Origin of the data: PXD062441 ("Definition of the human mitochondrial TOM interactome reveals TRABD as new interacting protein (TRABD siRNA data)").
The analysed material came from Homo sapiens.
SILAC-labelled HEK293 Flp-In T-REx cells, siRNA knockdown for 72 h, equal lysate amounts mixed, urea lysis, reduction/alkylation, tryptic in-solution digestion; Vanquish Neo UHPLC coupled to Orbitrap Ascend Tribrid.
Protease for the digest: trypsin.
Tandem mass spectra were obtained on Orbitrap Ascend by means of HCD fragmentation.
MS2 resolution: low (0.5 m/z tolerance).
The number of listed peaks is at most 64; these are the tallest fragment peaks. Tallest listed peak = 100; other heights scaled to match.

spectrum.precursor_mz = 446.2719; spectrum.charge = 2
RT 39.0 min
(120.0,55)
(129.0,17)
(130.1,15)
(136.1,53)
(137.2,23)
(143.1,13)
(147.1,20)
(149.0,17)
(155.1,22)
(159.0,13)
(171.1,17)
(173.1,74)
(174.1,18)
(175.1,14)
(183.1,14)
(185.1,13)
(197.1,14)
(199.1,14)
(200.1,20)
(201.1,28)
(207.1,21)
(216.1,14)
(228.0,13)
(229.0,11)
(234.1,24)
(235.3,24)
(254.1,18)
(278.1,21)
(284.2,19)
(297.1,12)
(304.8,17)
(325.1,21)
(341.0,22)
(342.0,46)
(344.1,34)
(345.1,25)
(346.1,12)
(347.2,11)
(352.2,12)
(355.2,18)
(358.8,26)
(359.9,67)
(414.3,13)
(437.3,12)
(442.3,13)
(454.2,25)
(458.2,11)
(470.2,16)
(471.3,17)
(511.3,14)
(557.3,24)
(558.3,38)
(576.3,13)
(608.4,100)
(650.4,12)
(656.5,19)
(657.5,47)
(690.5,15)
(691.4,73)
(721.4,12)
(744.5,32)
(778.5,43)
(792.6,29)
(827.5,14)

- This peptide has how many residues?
  Its length is 9 residues.

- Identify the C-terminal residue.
  Lysine, written K.

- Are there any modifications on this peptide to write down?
  Modified: yes (a heavy SILAC label on K9).

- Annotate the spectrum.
  y6+ (608.4) | y8+ (778.5) | y4+ (454.2) | y1+ (155.1) | y2+ or b3+ (284.2) | y3+ (355.2) | y6++ (304.8) | b2+ (171.1) | y5+ (511.3) | a2+ (143.1) | y7+ (721.4)

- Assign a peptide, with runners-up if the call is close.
  IGLPGVAEK[+8.0142] [99%]

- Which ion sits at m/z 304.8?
  The m/z 304.8 peak is y6++, meaning the last 6 residues (PGVAEK), charge 2+.